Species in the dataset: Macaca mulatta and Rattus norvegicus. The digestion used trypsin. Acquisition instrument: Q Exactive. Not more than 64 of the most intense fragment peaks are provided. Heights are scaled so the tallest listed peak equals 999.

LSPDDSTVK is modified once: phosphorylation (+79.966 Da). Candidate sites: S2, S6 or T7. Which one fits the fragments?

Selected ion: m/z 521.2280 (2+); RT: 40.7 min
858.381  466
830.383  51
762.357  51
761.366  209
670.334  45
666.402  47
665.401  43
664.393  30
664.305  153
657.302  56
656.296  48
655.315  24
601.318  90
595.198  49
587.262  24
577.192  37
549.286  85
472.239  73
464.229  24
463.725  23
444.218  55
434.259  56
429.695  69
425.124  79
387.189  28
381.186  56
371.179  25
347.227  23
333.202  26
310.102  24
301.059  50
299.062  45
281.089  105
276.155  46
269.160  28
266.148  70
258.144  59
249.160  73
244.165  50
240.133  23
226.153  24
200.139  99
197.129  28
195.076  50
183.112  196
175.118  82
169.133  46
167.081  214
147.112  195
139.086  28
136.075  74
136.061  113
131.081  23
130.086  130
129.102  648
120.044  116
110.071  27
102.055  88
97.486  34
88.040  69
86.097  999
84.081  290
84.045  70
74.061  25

The modified site is S2, giving LS[Phospho]PDDSTVK. The assignment to S2 agrees with b2 at 281.089, y5 at 549.286 and y7 at 761.366, while the assignment to S6 does not. The observation of b2 at 281.089, y5 at 549.286 and y7 at 761.366 is consistent with S2 and inconsistent with T7.

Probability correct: 0.99
Ions assigned:
immonium T: 74.061
immonium K-NH3: 84.081
immonium L/I: 86.097
immonium D: 88.040
y1-H2O: 129.102
y1-NH3: 130.086
y1: 147.112
b2-H3PO4: 183.112
b2: 281.089
y3: 347.227
y7 2+: 381.186
y4: 434.259
parent-H3PO4 2+: 472.239
y5: 549.286
y7: 761.366
y8-H3PO4: 830.383